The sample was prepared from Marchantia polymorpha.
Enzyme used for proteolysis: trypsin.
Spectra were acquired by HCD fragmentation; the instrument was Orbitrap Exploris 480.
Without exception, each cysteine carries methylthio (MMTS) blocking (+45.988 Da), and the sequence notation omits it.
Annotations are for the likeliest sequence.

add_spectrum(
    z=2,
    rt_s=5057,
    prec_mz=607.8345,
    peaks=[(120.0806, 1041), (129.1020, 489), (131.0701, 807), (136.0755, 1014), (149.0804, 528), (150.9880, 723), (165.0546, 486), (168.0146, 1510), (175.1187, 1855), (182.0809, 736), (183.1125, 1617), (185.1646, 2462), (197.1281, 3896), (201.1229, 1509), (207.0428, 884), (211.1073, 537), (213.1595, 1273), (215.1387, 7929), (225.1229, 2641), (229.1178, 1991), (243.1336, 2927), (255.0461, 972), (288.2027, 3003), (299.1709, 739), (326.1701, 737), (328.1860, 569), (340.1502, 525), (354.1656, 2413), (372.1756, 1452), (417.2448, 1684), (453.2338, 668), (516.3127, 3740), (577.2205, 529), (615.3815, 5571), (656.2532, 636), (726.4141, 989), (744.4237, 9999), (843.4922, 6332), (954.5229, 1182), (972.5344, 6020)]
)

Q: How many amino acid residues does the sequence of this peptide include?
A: It has 10 residues.

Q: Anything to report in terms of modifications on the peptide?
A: No, nothing to report.

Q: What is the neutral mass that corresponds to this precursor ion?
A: 1213.654 Da. Working: subtract the proton mass 1.00728 from the m/z, then multiply by 2.

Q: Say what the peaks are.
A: 175.1187 -> y1 | 201.1229 -> internal-EV-CO | 211.1073 -> internal-EV-H2O | 215.1387 -> a2 | 225.1229 -> b2-H2O | 229.1178 -> internal-EV | 243.1336 -> b2 | 288.2027 -> y2 | 328.1860 -> internal-VEV | 354.1656 -> b3-H2O | 372.1756 -> b3 | 417.2448 -> y3 | 453.2338 -> b4-H2O | 516.3127 -> y4 | 615.3815 -> y5 | 726.4141 -> y6-H2O | 744.4237 -> y6 | 843.4922 -> y7 | 954.5229 -> y8-H2O | 972.5344 -> y8

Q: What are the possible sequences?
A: ELEVEVVELR
How sure: 99%
Could also be: -